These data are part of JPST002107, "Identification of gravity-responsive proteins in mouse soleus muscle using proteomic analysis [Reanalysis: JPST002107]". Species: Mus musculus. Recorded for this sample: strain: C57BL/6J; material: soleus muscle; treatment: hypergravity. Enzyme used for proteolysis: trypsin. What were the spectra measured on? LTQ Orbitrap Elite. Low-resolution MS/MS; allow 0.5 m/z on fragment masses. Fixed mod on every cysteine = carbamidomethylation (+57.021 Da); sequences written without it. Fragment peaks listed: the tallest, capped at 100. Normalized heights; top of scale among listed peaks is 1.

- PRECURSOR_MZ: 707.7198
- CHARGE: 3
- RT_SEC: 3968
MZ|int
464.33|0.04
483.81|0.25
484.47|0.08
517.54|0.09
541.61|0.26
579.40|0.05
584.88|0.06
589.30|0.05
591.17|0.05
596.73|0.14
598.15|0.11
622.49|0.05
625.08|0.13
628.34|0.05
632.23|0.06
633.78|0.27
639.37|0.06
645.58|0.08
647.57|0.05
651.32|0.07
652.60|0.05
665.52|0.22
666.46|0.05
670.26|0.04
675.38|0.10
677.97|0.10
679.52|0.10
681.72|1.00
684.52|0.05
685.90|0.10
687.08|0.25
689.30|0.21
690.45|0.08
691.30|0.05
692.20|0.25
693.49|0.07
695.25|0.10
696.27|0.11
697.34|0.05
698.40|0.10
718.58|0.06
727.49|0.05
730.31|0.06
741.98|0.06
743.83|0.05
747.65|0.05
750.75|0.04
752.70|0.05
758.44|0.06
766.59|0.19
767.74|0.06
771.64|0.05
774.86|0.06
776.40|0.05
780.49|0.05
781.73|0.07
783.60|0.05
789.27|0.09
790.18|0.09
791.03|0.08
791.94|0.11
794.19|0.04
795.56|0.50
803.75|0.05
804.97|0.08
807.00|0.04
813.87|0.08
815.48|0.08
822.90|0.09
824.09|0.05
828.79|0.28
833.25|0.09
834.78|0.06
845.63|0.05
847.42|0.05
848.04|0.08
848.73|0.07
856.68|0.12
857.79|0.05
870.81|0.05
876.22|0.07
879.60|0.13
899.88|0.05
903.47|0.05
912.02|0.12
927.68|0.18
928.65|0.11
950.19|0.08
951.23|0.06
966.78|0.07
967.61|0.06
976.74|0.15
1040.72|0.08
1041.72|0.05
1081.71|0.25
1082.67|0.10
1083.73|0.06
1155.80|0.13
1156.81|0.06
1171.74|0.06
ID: AVEKLSVEALN[+0.9840]SLTGEFKGK [very high]
Chemical formula: C94H157N23O32; Precursor mass error: +0.5 ppm; Backbone bonds with an ion: 8 of 19; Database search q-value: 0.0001; Precursor neutral mass: 2120.138 Da; Residues whose order the peaks leave open: A1-V7, G15-K20
Interpreted peaks: 633.78 y(12)++, 541.61 y(10)++ or b(5)+, 1081.71 y(10)+, 665.52 y(6)+, 766.59 y(7)+, 927.68 b(9)+, 1155.80 b(11)+, 879.60 y(8)+, 856.68 b(8)+, 598.15 y(11)++, 928.65 b(9)+ iso1, 1082.67 y(10)+ iso1, 1040.72 b(10)+, 767.74 y(7)+ iso1, 1156.81 b(11)+ iso1, 1041.72 b(10)+ iso1, 857.79 b(8)+ iso1, 666.46 y(6)+ iso1, 727.49 b(7)+